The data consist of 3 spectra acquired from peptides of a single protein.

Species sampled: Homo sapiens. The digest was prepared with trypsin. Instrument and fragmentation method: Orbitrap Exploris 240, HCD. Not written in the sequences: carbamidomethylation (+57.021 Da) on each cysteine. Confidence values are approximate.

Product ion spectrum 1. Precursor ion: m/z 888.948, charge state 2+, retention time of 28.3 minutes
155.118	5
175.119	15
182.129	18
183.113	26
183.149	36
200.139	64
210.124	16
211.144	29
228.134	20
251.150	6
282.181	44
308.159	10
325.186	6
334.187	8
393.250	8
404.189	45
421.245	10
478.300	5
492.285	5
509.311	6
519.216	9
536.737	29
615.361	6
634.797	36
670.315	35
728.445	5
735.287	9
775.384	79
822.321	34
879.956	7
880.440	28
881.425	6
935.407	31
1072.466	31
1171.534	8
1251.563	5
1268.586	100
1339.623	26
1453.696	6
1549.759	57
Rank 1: QVPIAPVHLSSEDGGDR
Certainty: near certain, 99%
Assignments:
155.118	5	unknown
175.119	15	y1
182.129	18	unknown
183.113	26	unknown
183.149	36	int PI-CO
200.139	64	a2
210.124	16	b2-H2O
211.144	29	int PI
228.134	20	b2
251.150	6	int HL
282.181	44	int PIA
308.159	10	b3-NH3
325.186	6	b3
334.187	8	int PVH
393.250	8	unknown
404.189	45	y4
421.245	10	b4-NH3
478.300	5	int PIAPV
492.285	5	b5-NH3
509.311	6	b5
519.216	9	y5
536.737	29	y10^2+
615.361	6	int PIAPVH
634.797	36	y12^2+
670.315	35	y13^2+
728.445	5	unknown
735.287	9	y7
775.384	79	y15^2+
822.321	34	y8
879.956	7	unknown
880.440	28	prec-NH3^2+
881.425	6	unknown
935.407	31	y9
1072.466	31	y10
1171.534	8	y11
1251.563	5	y12-NH3
1268.586	100	y12
1339.623	26	y13
1453.696	6	unknown
1549.759	57	y15

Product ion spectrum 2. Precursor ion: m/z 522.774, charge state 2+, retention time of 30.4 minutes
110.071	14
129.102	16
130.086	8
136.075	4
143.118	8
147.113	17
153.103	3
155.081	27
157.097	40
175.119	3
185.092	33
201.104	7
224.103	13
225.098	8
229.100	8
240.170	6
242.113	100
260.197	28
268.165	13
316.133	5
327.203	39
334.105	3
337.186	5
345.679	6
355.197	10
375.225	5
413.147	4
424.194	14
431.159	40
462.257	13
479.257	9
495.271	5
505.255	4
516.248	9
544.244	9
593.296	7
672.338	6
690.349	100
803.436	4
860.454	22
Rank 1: SPGLPMSDLK
Certainty: near certain, 99%
Assignments:
110.071	14	unknown
129.102	16	y1-H2O
130.086	8	y1-NH3
136.075	4	unknown
143.118	8	unknown
147.113	17	y1
153.103	3	unknown
155.081	27	int PG
157.097	40	a2
175.119	3	unknown
185.092	33	b2
201.104	7	int PM-CO
224.103	13	b3-H2O
225.098	8	unknown
229.100	8	int PM
240.170	6	unknown
242.113	100	b3
260.197	28	y2
268.165	13	int PGL
316.133	5	int PMS
327.203	39	a4
334.105	3	int MSD
337.186	5	b4-H2O
345.679	6	y6^2+
355.197	10	b4
375.225	5	y3
413.147	4	unknown
424.194	14	unknown
431.159	40	int PMSD
462.257	13	y4
479.257	9	y9^2+
495.271	5	unknown
505.255	4	unknown
516.248	9	unknown
544.244	9	int PMSDL
593.296	7	y5
672.338	6	y6-H2O
690.349	100	y6
803.436	4	y7
860.454	22	y8

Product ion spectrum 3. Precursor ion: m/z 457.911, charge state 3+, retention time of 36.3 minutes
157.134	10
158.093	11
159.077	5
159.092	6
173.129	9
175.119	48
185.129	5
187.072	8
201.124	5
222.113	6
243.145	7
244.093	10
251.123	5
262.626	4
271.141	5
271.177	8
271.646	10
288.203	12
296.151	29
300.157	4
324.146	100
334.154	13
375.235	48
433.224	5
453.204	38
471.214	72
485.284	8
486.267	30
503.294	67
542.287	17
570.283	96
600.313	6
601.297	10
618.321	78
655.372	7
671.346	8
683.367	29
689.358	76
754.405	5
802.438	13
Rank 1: HWFVLADQSLR
Certainty: near certain, 99%
Assignments:
157.134	10	int LA-CO
158.093	11	y1-NH3
159.077	5	int AD-CO
159.092	6	imm(W)
173.129	9	int SL-CO
175.119	48	y1
185.129	5	int LA
187.072	8	int AD
201.124	5	int SL
222.113	6	unknown
243.145	7	y4-H2O^2+
244.093	10	int DQ
251.123	5	unknown
262.626	4	unknown
271.141	5	unknown
271.177	8	y2-NH3
271.646	10	unknown
288.203	12	y2
296.151	29	a2
300.157	4	int LAD
324.146	100	b2
334.154	13	int WF
375.235	48	y3
433.224	5	int WFV
453.204	38	b3-H2O
471.214	72	b3
485.284	8	y4-H2O
486.267	30	y4-NH3
503.294	67	y4
542.287	17	a4
570.283	96	b4
600.313	6	y5-H2O
601.297	10	y5-NH3
618.321	78	y5
655.372	7	a5
671.346	8	y6-H2O
683.367	29	b5
689.358	76	y6
754.405	5	b6
802.438	13	y7

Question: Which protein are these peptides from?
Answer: Myosin phosphatase Rho-interacting protein (MPRIP, Q6WCQ1).

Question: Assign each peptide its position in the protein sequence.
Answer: HWFVLADQSLR (406-416), SPGLPMSDLK (619-628), QVPIAPVHLSSEDGGDR (653-669).

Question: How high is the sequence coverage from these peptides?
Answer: 38 of its 1025 residues (4%).